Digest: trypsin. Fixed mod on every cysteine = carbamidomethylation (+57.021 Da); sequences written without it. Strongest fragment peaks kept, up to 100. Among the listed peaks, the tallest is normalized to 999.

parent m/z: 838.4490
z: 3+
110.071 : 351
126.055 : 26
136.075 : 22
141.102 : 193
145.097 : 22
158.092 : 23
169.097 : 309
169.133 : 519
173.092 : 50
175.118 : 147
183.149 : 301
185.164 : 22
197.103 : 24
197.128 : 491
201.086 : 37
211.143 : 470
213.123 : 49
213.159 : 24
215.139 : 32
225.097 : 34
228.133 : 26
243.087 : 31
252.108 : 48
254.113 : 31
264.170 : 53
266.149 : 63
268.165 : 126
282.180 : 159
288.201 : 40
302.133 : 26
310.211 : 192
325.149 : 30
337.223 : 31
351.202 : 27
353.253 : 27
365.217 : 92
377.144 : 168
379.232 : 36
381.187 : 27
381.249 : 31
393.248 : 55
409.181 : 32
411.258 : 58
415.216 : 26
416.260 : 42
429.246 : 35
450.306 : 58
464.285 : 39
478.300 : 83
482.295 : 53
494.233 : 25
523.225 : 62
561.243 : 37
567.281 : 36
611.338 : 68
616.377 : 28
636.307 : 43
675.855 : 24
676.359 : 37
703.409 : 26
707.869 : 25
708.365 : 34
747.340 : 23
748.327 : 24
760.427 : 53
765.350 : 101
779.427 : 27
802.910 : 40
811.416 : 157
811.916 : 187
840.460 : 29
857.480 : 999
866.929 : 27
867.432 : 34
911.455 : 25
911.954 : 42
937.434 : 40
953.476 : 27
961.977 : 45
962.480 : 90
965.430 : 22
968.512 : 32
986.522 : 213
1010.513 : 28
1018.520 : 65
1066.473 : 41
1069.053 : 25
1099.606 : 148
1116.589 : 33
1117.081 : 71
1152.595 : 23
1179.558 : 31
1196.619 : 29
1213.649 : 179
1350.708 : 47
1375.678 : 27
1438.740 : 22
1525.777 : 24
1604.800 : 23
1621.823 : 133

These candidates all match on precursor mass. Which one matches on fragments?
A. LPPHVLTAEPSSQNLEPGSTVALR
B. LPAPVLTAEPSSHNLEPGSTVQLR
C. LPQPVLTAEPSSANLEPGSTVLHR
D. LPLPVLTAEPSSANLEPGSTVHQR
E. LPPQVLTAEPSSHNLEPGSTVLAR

The answer is B.

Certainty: very strong
Assignments:
* 110.071 = immonium H
* 141.102 = internal-PA-CO
* 145.097 = internal-TA-CO
* 158.092 = y1-NH3
* 169.097 = internal-PA
* 169.133 = internal-PV-CO
* 173.092 = internal-TA
* 175.118 = y1
* 183.149 = a2
* 185.164 = internal-VL-CO
* 197.103 = internal-SH-CO
* 197.128 = internal-PV
* 201.086 = internal-AE
* 211.143 = b2
* 213.159 = internal-VL
* 215.139 = internal-LT
* 225.097 = internal-SH
* 228.133 = internal-NL
* 252.108 = internal-HN
* 264.170 = b3-H2O
* 266.149 = internal-PAP
* 268.165 = internal-APV
* 282.180 = b3
* 288.201 = y2
* 302.133 = internal-TAE
* 310.211 = internal-PVL
* 365.217 = internal-PAPV
* 379.232 = b4
* 381.249 = internal-APVL
* 409.181 = internal-PSSH
* 411.258 = internal-PVLT
* 415.216 = internal-LTAE
* 416.260 = y3
* 429.246 = y8²⁺
* 450.306 = a5
* 478.300 = b5
* 482.295 = internal-PVLTA
* 494.233 = internal-HNLE
* 523.225 = internal-PSSHN
* 611.338 = internal-PVLTAE
* 616.377 = y5
* 636.307 = internal-PSSHNL
* 675.855 = y12²⁺
* 676.359 = y12²⁺ isotope
* 703.409 = y6
* 707.869 = b14²⁺
* 708.365 = b14²⁺ isotope
* 760.427 = y7
* 811.416 = y15²⁺
* 811.916 = y15²⁺ isotope
* 840.460 = y8-NH3
* 857.480 = y8
* 866.929 = y16-H2O²⁺
* 867.432 = y16-H2O²⁺ isotope
* 911.455 = y17²⁺
* 911.954 = y17²⁺ isotope
* 961.977 = y18²⁺
* 962.480 = y18²⁺ isotope
* 968.512 = y9-H2O
* 986.522 = y9
* 1018.520 = y19²⁺
* 1099.606 = y10
* 1116.589 = y21²⁺
* 1196.619 = y11-NH3
* 1213.649 = y11
* 1350.708 = y12
* 1604.800 = y15-NH3
* 1621.823 = y15